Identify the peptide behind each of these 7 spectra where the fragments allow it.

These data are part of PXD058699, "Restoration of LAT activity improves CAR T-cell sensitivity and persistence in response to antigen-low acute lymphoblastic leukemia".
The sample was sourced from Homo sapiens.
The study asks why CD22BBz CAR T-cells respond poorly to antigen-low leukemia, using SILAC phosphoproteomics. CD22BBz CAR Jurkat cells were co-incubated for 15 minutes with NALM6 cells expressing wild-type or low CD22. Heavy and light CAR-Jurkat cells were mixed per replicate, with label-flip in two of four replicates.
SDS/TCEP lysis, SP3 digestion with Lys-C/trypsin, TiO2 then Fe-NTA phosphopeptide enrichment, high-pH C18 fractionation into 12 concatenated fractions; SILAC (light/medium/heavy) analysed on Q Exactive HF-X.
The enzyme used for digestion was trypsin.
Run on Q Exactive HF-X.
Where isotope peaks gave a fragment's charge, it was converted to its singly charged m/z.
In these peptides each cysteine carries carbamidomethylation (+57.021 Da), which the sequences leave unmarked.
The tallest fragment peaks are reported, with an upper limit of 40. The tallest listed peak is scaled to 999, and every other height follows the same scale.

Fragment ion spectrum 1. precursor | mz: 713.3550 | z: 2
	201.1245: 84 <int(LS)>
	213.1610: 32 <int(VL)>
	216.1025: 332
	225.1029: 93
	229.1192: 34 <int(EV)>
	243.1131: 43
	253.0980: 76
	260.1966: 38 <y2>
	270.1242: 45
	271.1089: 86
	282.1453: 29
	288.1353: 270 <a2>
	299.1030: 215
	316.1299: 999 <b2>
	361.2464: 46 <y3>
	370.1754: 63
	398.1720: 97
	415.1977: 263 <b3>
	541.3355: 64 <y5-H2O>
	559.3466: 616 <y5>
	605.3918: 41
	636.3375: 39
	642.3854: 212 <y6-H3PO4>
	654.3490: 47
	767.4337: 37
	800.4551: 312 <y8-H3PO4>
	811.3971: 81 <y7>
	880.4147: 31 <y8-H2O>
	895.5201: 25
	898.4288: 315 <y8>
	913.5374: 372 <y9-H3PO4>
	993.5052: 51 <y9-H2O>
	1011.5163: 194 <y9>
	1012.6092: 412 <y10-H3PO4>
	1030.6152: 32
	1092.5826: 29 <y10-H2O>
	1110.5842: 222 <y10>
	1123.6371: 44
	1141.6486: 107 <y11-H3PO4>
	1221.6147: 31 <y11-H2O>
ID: WEVLSAT[Phospho]PTTIK (prob. 99%)
Formula: C62H101N14O22P; From protein: Transcription factor Sp3 (SP3, Q02447); Protein positions: 109-120; Taxon: Homo sapiens; Order not fixed by the main ion series: W1-E2, A6-T7, P8-T9, I11-K12

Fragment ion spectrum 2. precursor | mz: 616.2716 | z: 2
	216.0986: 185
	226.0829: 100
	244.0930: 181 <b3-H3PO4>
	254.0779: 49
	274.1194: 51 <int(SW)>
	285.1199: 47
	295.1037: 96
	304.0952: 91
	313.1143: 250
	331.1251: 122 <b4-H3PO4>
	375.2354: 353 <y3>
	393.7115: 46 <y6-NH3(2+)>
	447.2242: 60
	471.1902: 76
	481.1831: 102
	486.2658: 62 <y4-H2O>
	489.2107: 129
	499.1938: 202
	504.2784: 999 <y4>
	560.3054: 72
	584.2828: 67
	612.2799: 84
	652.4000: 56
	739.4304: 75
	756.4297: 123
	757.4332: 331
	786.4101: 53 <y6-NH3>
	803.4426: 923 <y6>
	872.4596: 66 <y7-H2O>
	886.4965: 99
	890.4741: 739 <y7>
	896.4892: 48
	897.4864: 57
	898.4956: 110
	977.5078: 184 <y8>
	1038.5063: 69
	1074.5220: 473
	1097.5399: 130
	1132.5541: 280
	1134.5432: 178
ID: S[Phospho]SSSWIESLR (prob. 50%) / SS[Phospho]SSWIESLR (prob. 45%)
The fragments leave the site open.
From protein: Phospholipid-transporting ATPase ID (ATP8B2, P98198); Protein positions: 1180-1189; Taxon: Homo sapiens

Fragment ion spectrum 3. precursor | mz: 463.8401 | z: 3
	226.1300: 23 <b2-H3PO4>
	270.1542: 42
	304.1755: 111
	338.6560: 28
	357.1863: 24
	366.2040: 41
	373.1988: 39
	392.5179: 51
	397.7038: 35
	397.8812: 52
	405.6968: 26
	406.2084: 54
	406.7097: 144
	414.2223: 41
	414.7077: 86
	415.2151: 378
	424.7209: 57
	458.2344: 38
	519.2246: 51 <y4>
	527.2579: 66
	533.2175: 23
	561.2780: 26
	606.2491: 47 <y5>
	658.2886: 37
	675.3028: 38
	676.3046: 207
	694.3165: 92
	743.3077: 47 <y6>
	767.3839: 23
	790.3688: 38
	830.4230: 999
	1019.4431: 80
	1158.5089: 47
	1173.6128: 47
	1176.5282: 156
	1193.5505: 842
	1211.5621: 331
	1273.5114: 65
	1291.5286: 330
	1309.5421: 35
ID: RS[Phospho]RS[Phospho]HSDNDR (prob. 90%)
Formula: C45H78N22O25P2; From protein: Serine/arginine-rich splicing factor 10 (SRSF10, O75494); Protein positions: 155-164; Taxon: Homo sapiens; Order not fixed by the main ion series: R1-S4, D7-R10

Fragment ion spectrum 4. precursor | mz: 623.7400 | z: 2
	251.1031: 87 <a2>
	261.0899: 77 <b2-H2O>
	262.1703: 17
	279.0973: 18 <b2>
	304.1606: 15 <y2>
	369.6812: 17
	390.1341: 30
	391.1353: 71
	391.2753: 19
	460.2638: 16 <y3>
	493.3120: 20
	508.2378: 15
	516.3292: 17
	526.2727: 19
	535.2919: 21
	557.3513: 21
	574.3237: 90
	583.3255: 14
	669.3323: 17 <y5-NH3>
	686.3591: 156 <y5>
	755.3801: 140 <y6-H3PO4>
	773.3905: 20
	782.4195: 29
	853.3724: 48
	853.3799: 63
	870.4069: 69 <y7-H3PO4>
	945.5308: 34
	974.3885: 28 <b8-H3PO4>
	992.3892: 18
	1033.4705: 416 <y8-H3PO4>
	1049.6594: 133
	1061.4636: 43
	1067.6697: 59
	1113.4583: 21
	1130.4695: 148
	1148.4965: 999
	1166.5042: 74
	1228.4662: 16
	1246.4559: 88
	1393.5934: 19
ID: DYDS[Phospho]PERER (prob. 99%)
Formula: C47H72N15O23P; From protein: RNA-binding protein 5 (RBM5, P52756); Protein positions: 56-64; Taxon: Homo sapiens; Order not fixed by the main ion series: D1-Y2, D3-S4, P5-E6, E8-R9

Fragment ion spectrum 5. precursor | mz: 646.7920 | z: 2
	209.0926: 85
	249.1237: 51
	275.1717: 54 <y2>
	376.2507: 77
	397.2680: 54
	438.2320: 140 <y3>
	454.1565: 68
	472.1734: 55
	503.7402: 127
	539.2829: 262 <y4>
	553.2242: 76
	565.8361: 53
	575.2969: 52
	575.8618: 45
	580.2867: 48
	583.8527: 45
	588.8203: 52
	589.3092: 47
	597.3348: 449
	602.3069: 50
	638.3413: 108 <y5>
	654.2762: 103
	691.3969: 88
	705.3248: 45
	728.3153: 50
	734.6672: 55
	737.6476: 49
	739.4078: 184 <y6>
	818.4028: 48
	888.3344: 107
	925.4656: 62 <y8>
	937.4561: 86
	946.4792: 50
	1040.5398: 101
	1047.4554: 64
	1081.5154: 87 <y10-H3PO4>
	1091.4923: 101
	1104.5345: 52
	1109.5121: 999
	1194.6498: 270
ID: LS[Phospho]SGETVTYQK (prob. 65%) / LSS[Phospho]GETVTYQK (prob. 35%)
The fragments leave the site open.
From protein: Ubiquitin carboxyl-terminal hydrolase 45 (USP45, Q70EL2); Protein positions: 449-459; Taxon: Homo sapiens

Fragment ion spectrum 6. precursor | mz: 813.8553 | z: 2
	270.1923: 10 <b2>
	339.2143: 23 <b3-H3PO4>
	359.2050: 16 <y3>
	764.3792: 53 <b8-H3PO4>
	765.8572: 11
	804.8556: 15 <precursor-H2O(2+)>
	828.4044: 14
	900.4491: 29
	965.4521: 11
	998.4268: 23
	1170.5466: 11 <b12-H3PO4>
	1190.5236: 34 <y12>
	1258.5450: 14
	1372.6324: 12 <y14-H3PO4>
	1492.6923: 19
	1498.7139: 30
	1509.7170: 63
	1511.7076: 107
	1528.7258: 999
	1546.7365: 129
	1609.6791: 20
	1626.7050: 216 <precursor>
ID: RLS[Phospho]GGSHSYGGESPR (prob. 85%) / other (prob. 15%)
Formula: C63H100N23O26P; From protein: Rap guanine nucleotide exchange factor 1 (RAPGEF1, Q13905); Protein positions: 333-347; Taxon: Homo sapiens; Order not fixed by the main ion series: R1-L2, G4-E12, S13-R15

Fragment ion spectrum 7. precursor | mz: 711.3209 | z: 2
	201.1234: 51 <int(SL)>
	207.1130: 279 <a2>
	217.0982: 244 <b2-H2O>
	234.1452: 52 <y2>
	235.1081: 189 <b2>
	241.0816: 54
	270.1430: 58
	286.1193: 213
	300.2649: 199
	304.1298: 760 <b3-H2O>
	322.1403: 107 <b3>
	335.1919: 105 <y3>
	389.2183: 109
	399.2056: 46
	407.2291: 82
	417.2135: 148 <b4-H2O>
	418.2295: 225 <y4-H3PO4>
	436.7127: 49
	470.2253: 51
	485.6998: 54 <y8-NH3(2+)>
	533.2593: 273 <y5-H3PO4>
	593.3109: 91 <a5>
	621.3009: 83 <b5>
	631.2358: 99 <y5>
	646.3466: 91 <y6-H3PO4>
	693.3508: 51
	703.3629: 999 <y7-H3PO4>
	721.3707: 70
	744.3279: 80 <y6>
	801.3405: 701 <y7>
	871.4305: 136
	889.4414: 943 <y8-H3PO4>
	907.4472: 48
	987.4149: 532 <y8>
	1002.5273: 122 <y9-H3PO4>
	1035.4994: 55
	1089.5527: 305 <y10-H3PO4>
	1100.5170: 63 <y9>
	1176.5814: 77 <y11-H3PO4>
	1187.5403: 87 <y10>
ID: FSSLWGLDT[Phospho]TSK (prob. 75%) / FSSLWGLDTT[Phospho]SK (prob. 15%)
The fragments leave the site open.
From protein: Rho guanine nucleotide exchange factor TIAM1 (TIAM1, Q13009); Protein positions: 693-704; Taxon: Homo sapiens